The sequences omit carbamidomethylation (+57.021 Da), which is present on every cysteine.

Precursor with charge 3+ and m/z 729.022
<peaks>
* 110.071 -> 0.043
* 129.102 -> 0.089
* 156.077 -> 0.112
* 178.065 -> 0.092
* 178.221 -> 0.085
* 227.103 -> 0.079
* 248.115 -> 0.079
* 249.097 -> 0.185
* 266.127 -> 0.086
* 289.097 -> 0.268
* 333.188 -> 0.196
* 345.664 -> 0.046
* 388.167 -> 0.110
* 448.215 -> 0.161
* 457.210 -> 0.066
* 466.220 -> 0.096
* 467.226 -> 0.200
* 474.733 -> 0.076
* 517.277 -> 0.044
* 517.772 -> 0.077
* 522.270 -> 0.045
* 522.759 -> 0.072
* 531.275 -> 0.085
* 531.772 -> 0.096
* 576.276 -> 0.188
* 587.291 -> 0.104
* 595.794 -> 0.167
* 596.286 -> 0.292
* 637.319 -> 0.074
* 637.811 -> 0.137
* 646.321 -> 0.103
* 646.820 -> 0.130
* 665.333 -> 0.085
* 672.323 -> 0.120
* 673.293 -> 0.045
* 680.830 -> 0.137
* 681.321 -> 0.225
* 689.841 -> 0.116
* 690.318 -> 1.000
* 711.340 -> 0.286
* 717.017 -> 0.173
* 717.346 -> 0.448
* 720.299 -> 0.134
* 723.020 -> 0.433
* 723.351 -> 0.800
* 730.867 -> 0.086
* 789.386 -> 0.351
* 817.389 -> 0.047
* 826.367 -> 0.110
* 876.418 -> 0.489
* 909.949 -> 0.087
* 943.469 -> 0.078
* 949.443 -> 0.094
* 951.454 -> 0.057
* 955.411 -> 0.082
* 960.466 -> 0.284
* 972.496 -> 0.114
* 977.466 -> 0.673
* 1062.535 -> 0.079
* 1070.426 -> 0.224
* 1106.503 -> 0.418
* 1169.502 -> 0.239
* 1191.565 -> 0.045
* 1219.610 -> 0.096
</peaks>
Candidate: QHTGKPESTLETSVNQDTGR [near certain]
Modifications: none
Monoisotopic mass: 2184.0407 Da
Intensity explained: 63%
Bonds covered: 12 of 19
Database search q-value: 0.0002
Neutral mass: 2184.044 Da
Residues the ladder does not order: Q1-H2, G4-K5, P6-T9, T18-R20
Fragment ions: H immonium at 110.07 | int PE at 227.10 | b2-H2O at 248.12 | b2-NH3 at 249.10 | b2 at 266.13 | y3 at 333.19 | y6++ at 345.66 | y4 at 448.22 | int VNQD at 457.21 | b9-H2O++ at 474.73 | b10-H2O++ at 531.28 | b10-NH3++ at 531.77 | y5 at 576.28 | b11-H2O++ at 595.79 | b11-NH3++ at 596.29 | b12-H2O++ at 646.32 | b12-NH3++ at 646.82 | y6-NH3 at 673.29 | b13-H2O++ at 689.84 | y6 at 690.32 | prec-H2O+++ at 723.02 | prec-NH3+++ at 723.35 | y7 at 789.39 | y15++ at 817.39 | y8 at 876.42 | y17++ at 909.95 | b9-NH3 at 949.44 | y18-H2O++ at 951.45 | y18++ at 960.47 | y9 at 977.47 | b10-NH3 at 1062.54 | y10 at 1106.50 | b11-NH3 at 1191.57 | y11 at 1219.61

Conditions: Sample details: run type: standard; material: synthetic tryptic peptide pool. Tandem mass spectra were obtained on Orbitrap Fusion ETD by means of HCD fragmentation. The sample consists of synthetic peptides.